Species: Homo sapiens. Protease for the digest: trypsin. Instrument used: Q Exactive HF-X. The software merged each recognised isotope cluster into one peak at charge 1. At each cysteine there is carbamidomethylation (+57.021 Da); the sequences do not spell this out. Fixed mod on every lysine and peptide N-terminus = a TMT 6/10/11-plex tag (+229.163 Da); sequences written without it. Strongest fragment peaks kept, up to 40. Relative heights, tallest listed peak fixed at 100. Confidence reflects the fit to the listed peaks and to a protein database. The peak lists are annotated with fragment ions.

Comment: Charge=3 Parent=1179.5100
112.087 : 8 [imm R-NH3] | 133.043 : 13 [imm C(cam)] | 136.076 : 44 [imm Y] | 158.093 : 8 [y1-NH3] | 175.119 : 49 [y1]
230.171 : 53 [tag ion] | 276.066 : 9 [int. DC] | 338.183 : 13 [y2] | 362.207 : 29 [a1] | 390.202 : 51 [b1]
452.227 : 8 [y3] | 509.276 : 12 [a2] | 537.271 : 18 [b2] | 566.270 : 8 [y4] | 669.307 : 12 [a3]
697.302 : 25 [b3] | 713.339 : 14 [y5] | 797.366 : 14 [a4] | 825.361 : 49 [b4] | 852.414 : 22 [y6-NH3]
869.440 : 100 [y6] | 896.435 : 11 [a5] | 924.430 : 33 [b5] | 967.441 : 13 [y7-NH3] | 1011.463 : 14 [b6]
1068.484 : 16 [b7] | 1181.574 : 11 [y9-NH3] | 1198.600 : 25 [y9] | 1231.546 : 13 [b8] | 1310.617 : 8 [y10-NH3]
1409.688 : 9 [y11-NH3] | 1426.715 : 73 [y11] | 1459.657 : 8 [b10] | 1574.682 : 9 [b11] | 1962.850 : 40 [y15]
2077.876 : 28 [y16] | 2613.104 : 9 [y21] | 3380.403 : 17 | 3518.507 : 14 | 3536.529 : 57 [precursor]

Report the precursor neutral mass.
3535.508 Da, i.e. (m/z − 1.00728) × 3.

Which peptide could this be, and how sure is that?
1. CFCQVSGYLDDCTCDVETIDRFNNYR - firm

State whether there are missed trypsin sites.
Cleavage did not occur after R21; the total is 1.

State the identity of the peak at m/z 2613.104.
m/z 2613.104 is assigned as y21, that is, the last 21 residues (SGYLDDCTCDVETIDRFNNYR), charge 1+.